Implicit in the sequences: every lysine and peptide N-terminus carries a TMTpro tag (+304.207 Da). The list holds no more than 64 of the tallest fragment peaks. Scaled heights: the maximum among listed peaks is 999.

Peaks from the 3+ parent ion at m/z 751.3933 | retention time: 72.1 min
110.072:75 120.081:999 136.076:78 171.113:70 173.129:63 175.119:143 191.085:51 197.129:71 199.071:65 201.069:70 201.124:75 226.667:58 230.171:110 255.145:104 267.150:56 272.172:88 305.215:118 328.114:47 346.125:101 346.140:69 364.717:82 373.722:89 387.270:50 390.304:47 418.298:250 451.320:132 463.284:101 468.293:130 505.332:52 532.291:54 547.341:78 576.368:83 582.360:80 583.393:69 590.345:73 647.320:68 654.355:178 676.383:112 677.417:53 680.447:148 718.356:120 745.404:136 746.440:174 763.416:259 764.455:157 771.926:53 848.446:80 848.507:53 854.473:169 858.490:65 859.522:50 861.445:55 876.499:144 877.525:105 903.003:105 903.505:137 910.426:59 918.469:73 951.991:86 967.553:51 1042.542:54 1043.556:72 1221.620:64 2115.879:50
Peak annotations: [(175.119, "y1 +R"), (272.172, "y2 +P"), (532.291, "y4 +LM(+15.99)"), (647.320, "y5 +D"), (718.356, "y6 +A"), (918.469, "y8 +SL"), (418.298, "b1 +I"), (547.341, "b2 +E"), (676.383, "b3 +E"), (763.416, "b4 +S"), (876.499, "b5 +I"), (1221.620, "b8 +TED"), (255.145, "y2-NH3"), (468.293, "y4-CH4SO"), (654.355, "y6-CH4SO"), (854.473, "y8-CH4SO"), (967.553, "y9-CH4SO"), (858.490, "b5-H2O"), (390.304, "a1"), (848.507, "a5"), (328.114, "internal-EES-H2O"), (346.125, "internal-EES"), (305.215, "intact tag")]
Likeliest peptide: IEESITEDLSLADLM(+15.99)PR [secure]
Modifications: oxidation on M15
Theoretical neutral mass: 2251.1578 Da
Matched intensity: 37%
Bonds covered: 12 of 16
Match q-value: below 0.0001
Neutral mass: 2251.158 Da

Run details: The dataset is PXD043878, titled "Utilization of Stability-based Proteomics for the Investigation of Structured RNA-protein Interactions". Source species: Homo sapiens. Sample conditions: strain: LNCaP; material: nuclear lysate. Proteins were digested with trypsin. The spectra come from Orbitrap Exploris 480, and fragmentation was by HCD.